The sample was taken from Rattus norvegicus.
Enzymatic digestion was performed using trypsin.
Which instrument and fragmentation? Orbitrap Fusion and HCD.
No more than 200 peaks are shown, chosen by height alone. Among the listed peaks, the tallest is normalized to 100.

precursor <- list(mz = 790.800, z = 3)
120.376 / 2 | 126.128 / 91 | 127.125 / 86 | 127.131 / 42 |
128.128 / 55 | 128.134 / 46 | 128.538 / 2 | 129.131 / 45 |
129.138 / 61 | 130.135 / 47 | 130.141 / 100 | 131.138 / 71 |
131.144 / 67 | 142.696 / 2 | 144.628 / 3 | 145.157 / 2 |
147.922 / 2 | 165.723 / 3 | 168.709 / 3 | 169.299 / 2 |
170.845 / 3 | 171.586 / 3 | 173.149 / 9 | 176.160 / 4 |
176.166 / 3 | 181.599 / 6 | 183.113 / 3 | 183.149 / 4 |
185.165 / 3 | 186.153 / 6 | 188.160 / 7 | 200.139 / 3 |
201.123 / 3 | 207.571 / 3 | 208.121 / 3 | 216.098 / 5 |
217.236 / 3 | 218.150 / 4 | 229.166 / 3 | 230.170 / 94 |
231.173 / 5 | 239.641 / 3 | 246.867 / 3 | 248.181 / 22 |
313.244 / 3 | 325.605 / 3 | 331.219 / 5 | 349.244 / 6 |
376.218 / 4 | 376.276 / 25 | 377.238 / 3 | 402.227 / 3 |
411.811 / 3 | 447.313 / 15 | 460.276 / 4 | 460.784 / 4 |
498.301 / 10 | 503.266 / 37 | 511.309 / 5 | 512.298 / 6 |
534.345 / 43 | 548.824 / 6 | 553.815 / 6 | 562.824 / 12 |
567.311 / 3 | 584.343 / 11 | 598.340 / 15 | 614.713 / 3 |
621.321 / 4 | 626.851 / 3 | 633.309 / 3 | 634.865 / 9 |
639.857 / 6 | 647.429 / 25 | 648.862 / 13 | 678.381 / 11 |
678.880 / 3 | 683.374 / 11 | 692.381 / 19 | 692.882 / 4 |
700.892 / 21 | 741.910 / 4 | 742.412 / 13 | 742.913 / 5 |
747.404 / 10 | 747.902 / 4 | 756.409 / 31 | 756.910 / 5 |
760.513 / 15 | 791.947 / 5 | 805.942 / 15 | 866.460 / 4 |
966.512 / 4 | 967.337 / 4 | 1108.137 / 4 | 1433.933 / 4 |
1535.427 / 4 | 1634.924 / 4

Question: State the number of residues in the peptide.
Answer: Number of residues: 16.

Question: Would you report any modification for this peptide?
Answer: Yes, the peptide is modified: a TMT 6/10/11-plex tag on the N-terminus, a TMT 6/10/11-plex tag on K4 and a TMT 6/10/11-plex tag on K16.

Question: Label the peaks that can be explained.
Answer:
376.276: y1 +K(+229.16)
447.313: y2 +A
534.345: y3 +S
647.429: y4 +L
760.513: y5 +L
331.219: b1 +(+229.16)-T
503.266: b3 +GD
512.298: b5(2+) +K(+229.16)Y
562.824: b6(2+) +T
598.340: b7(2+) +A
648.862: b8(2+) +T
692.381: b9(2+) +S
756.409: b10(2+) +Q
805.942: b11(2+) +V
553.815: b6-H2O(2+)
639.857: b8-H2O(2+)
683.374: b9-H2O(2+)
747.404: b10-H2O(2+)
183.113: internal-LS-H2O
201.123: internal-LS
216.098: internal-SQ
230.170: intact tag
126.128: tag reporter
127.125: tag reporter
127.131: tag reporter
128.128: tag reporter
128.134: tag reporter
129.131: tag reporter
129.138: tag reporter
130.135: tag reporter
130.141: tag reporter
131.138: tag reporter
131.144: tag reporter
231.173: intact tag M+1
692.882: b9(2+) M+1
747.902: b10-H2O(2+) M+1
756.910: b10(2+) M+1

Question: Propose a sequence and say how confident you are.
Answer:
  (+229.16)-TGDK(+229.16)YTATSQVLLSAK(+229.16) (prob. 99%)

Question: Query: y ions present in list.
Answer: y1, y2, y3, y4 and y5.

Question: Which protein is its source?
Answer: Igh-6 protein (Igh-6, Q569B3), residues 203 to 218; it is shared, with other genes numbering 2.

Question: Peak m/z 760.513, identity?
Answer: The ion observed at m/z 760.513 is y5. It represents the last 5 residues (LLSAK), charge 1+.

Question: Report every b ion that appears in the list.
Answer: b1, b3, b5, b6, b7, b8, b9, b10 and b11.